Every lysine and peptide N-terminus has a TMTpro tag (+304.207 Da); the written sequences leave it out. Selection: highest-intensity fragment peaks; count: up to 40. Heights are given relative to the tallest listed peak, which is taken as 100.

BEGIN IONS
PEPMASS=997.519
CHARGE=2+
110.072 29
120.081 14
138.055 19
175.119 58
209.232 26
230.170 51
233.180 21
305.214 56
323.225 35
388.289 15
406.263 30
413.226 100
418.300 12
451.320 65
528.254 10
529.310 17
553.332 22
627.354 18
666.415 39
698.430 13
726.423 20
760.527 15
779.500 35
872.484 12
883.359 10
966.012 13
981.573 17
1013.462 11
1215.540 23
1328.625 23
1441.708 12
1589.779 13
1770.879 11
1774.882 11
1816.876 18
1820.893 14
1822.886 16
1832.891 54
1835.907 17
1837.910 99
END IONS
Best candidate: TFLIW(ox)INEEDHTR
Estimated confidence: fairly confident, 90%
Mods: oxidation on W5
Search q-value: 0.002
Protein match: Creatine kinase S-type, mitochondrial (CKMT2, P17540)
Residues: 258-270
Neutral mass: 1993.023 Da
Assignments: 413.226: y3, 175.119: y1, 305.214: tag ion, 666.415: b3, 779.500: b4, 406.263: b1, 110.072: imm H, 1328.625: y10, 1215.540: y9, 553.332: b2, 981.573: b5, 120.081: imm F, 1441.708: y11, 1013.462: y8, 883.359: y7-17, 528.254: y4

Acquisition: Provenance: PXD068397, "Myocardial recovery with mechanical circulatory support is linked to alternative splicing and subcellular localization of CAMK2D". Organism: Homo sapiens. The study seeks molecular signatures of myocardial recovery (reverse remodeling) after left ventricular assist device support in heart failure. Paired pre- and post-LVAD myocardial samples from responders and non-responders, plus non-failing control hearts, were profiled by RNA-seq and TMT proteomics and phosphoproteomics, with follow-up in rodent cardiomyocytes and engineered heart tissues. The proteins were cleaved with trypsin. Data acquired on Q Exactive HF-X. These are deconvoluted peaks, so an ion of higher charge, the precursor included, can appear at its 1+ m/z.